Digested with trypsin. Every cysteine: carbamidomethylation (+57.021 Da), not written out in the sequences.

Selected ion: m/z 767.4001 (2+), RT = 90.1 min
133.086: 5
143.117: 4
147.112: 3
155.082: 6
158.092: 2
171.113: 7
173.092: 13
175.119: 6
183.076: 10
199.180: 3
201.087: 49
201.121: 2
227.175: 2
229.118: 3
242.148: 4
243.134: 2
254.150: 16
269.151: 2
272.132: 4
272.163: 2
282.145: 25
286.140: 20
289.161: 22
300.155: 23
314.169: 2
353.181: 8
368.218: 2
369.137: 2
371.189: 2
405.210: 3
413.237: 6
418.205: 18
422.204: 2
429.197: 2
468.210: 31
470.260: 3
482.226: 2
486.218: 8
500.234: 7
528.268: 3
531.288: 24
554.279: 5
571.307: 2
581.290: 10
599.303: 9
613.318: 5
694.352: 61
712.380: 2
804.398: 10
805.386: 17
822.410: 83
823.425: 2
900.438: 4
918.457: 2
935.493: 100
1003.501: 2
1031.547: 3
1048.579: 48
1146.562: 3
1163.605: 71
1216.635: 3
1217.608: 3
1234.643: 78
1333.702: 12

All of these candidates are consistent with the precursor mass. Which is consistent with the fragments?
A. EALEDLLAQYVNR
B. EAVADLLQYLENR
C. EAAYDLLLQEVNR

B, EAVADLLQYLENR.

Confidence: confident, 99%
Fragment annotation: 175.119 -> y1; 289.161 -> y2; 418.205 -> y3; 531.288 -> y4; 694.352 -> y5; 822.410 -> y6; 935.493 -> y7; 1048.579 -> y8; 1163.605 -> y9; 1234.643 -> y10; 1333.702 -> y11; 201.087 -> b2; 300.155 -> b3; 371.189 -> b4; 486.218 -> b5; 599.303 -> b6; 712.380 -> b7; 1003.501 -> b9; 158.092 -> y1-NH3; 272.132 -> y2-NH3; 804.398 -> y6-H2O; 805.386 -> y6-NH3; 1031.547 -> y8-NH3; 1216.635 -> y10-H2O; 1217.608 -> y10-NH3; 183.076 -> b2-H2O; 282.145 -> b3-H2O; 353.181 -> b4-H2O; 468.210 -> b5-H2O; 581.290 -> b6-H2O; 823.425 -> b8-NH3; 173.092 -> a2; 272.163 -> a3; 571.307 -> a6; 143.117 -> int AV-CO; 171.113 -> int AV; 199.180 -> int LL-CO; 227.175 -> int LL; 229.118 -> int DL; 242.148 -> int LQ; 243.134 -> int LE; 286.140 -> int VAD; 405.210 -> int LQY; 413.237 -> int ADLL; 470.260 -> int DLLQ